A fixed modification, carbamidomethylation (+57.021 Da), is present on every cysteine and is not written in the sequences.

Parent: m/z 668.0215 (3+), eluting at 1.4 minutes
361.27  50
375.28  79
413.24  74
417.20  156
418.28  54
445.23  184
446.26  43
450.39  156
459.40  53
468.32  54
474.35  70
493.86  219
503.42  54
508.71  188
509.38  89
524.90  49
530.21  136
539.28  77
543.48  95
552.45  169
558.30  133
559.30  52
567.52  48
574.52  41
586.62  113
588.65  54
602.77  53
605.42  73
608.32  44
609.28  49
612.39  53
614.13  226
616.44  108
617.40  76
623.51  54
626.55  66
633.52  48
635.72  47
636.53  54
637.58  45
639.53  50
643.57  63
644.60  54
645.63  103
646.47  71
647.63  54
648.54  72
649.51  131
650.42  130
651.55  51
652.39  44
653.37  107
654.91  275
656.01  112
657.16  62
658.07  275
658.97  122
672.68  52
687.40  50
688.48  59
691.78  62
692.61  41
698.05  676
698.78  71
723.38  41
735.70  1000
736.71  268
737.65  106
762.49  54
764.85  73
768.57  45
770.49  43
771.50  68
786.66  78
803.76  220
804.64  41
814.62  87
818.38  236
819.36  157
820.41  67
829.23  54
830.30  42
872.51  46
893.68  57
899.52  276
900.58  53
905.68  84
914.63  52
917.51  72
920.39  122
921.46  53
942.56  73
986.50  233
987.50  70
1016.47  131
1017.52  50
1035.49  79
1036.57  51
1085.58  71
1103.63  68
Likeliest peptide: (ac)-VVNIASYQVSPNDVVSIR [speculative]
Interpreted peaks: 899.52 [y8], 658.07 [b12^2], 986.50 [y9], 493.86 [y9^2], 508.71 [b9^2], 552.45 [b10^2], 450.39 [y8^2 or b4-H2O], 1016.47 [b9], 543.48 [y10^2 or b10-H2O^2], 814.62 [b15^2], 905.68 [b17-H2O^2], 375.28 [y3], 539.28 [b5], 917.51 [b8], 474.35 [y4], 987.50 [y9 iso1], 1103.63 [b10], 688.48 [y6], 468.32 [b4], 900.58 [y8 iso1], 1017.52 [b9 iso1]

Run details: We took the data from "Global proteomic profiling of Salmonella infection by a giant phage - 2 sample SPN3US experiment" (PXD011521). Peptides were produced with trypsin as the protease. The peptides were measured on LTQ Orbitrap Velos. Expect fragment mass errors of up to 0.5 m/z.